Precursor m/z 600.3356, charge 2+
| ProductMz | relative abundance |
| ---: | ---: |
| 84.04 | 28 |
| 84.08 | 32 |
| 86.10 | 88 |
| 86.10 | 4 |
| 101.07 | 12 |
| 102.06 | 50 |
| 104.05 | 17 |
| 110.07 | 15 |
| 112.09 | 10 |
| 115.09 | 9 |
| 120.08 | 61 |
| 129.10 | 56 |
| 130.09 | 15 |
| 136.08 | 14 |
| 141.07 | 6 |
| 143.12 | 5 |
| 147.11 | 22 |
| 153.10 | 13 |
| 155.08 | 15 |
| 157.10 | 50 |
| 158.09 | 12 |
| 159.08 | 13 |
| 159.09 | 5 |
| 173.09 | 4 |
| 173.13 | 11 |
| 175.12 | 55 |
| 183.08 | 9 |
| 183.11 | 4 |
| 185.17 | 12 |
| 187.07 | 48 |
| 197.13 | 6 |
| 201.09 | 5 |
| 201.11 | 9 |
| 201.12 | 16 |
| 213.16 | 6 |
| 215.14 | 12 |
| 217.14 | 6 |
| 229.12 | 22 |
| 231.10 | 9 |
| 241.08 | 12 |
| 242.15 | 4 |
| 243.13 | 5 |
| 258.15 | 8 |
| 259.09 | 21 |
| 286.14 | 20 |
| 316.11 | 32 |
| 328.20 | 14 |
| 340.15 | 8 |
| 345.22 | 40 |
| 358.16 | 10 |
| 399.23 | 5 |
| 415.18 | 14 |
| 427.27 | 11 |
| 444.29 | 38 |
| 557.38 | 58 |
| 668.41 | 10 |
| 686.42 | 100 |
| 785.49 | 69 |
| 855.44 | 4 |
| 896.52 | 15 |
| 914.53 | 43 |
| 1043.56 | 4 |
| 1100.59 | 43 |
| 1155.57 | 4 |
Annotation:
imm. E-H2O	84.04
imm. L/I	86.10
imm. E	102.06
imm. R-NH3	112.09
a2	129.10
b2	157.10
y1-NH3	158.09
int. GE-CO	159.08
y1	175.12
int. IV-CO	185.17
int. GE	187.07
int. EV-CO	201.12
int. IV	213.16
int. EI-CO	215.14
int. EV	229.12
int. EE-CO	231.10
int. EE-H2O	241.08
int. EI	243.13
int. EE	259.09
b3	286.14
int. GEE	316.11
y3-NH3	328.20
int. EEV-H2O	340.15
y3	345.22
int. EEV	358.16
int. EIVG	399.23
b4	415.18
y4-NH3	427.27
y4	444.29
y5	557.38
y6-H2O	668.41
y6	686.42
y7	785.49
b8	855.44
y8-H2O	896.52
y8	914.53
y10	1100.59
Best hit: VGEEVEIVGLR
How sure: 0.50
Could also be: VGEEVEIVGIR [0.50]
The I/L forms fit the peaks equally well.

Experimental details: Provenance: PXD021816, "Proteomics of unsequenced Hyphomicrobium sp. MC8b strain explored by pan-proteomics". organism=Hyphomicrobium sp. MC8b. Experimental condition: strain: MC8b; material: cells; medium: mineral minimal medium; time: exponential phase; genome: PRJEB40967. The proteins underwent trypsin digestion. Data acquired on Q Exactive HF.